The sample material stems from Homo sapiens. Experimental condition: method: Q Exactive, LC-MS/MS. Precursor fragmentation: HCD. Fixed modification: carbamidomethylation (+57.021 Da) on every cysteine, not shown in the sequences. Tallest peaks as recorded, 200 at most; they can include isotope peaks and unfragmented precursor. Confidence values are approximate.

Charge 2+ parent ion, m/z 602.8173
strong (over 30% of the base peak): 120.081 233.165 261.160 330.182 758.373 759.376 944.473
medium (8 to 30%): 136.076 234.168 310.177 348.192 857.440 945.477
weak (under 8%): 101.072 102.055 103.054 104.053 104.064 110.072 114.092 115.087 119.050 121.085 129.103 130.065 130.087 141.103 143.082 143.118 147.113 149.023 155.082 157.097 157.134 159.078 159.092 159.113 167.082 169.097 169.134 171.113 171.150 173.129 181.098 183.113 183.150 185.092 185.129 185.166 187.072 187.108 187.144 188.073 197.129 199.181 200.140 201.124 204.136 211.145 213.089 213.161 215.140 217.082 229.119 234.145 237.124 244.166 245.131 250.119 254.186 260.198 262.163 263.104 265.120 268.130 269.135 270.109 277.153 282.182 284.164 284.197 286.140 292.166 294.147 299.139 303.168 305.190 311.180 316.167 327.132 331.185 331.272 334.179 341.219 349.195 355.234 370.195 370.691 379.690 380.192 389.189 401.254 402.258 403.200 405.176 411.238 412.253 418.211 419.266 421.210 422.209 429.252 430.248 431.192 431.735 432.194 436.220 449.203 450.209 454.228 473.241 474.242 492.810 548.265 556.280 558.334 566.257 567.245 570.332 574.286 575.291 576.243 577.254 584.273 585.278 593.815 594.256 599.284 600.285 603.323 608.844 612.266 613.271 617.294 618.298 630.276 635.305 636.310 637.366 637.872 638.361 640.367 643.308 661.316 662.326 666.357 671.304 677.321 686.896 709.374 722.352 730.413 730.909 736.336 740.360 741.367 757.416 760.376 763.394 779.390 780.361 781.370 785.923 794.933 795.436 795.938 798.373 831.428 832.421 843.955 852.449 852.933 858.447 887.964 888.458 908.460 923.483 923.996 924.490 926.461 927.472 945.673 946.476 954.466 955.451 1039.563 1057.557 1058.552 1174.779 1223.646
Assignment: FLSVPSTYYK
How sure: near certain
Modifications: none
Precursor error: +2.0 ppm
Share of listed intensity explained: 81%
Backbone bonds with an ion: 9 of 9
Species: Homo sapiens
Precursor neutral mass: 1203.620 Da
Residues whose order the peaks leave open: none
Identified fragments: 147.113 y1; 310.177 y2; 473.241 y3; 574.286 y4; 661.316 y5; 758.373 y6; 379.690 y6++; 857.440 y7; 944.473 y8; 1057.557 y9; 261.160 b2; 348.192 b3; 129.103 y1-H2O; 130.087 y1-NH3; 292.166 y2-H2O; 556.280 y4-H2O; 643.308 y5-H2O; 740.360 y6-H2O; 926.461 y8-H2O; 330.182 b3-H2O; 429.252 b4-H2O; 233.165 a2; 593.815 precursor-H2O++; 157.097 int PS-CO; 159.113 int SV-CO; 167.082 int PS-H2O; 169.097 int SV-H2O; 169.134 int VP-CO; 173.129 int LS-CO; 183.113 int LS-H2O; 185.092 int PS; 187.108 int SV; 197.129 int VP; 201.124 int LS; 237.124 int TY-CO; 265.120 int TY; 268.130 int PST-H2O; 286.140 int PST; 299.139 int YY-CO; 327.132 int YY; 449.203 int PSTY; 612.266 int PSTYY; 120.081 F immonium; 136.076 Y immonium; 121.085 F immonium isotope; 234.168 a2 isotope; 262.163 b2 isotope; 269.135 int PST-H2O isotope; 311.180 y2 isotope; 331.185 b3-H2O isotope; 349.195 b3 isotope; 380.192 y6++ isotope; 450.209 int PSTY isotope; 474.242 y3 isotope; 575.291 y4 isotope; 613.271 int PSTYY isotope; 662.326 y5 isotope; 741.367 y6-H2O isotope; 759.376 y6 isotope; 760.376 y6 2nd isotope; 858.447 y7 isotope; 927.472 y8-H2O isotope; 945.477 y8 isotope; 946.476 y8 2nd isotope; 1058.552 y9 isotope